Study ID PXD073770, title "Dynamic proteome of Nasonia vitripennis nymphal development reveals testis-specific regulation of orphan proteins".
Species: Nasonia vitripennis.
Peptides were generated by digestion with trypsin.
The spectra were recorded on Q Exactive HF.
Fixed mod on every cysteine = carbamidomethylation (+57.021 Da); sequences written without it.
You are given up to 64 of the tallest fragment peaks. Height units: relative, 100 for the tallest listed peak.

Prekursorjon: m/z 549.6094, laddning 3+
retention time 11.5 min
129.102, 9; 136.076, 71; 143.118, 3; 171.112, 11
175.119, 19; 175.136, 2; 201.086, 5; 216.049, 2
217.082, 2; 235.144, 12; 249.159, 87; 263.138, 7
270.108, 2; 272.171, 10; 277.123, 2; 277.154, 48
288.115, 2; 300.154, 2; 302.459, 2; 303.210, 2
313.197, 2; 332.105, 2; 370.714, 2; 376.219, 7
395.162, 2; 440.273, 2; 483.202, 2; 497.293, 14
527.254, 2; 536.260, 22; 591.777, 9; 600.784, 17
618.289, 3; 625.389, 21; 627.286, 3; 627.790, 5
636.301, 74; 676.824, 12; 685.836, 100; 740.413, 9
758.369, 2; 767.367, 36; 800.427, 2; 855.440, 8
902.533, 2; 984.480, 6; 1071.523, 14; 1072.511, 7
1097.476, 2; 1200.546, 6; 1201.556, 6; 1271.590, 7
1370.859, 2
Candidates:
  IYVAESEDDKGHKR [secure, 99%]
Modified residues: none
Calculated monoisotopic mass: 1645.8060 Da
Precursor error: +0.2 ppm
Protein's organism: Nasonia vitripennis
Neutral mass: 1645.806 Da
Identified fragments: y12++ at 685.836 | a2 at 249.159 | y11++ at 636.301 | immonium Y at 136.076 | b2 at 277.154 | y13++ at 767.367 | y9++ at 536.260 | y5 at 625.389 | y1 at 175.119 | y10++ at 600.784 | y9 at 1071.523 | y4 at 497.293 | YV-CO internal at 235.144 | y12-H2O++ at 676.824 | VA internal at 171.112 | y10-H2O++ at 591.777 | y6 at 740.413 | y7 at 855.440 | y11 at 1271.590 | YV internal at 263.138 | b3 at 376.219 | y8 at 984.480 | y10 iso1 at 1201.556 | y10 at 1200.546 | y11-NH3++ at 627.790 | AE internal at 201.086 | y11-H2O++ at 627.286 | VA-CO internal at 143.118 | y6++ at 370.714 | y2 at 303.210 | y3 at 440.273 | y13-H2O++ at 758.369 | VAE internal at 300.154 | y9-H2O++ at 527.254 | ES internal at 217.082 | y5++ at 313.197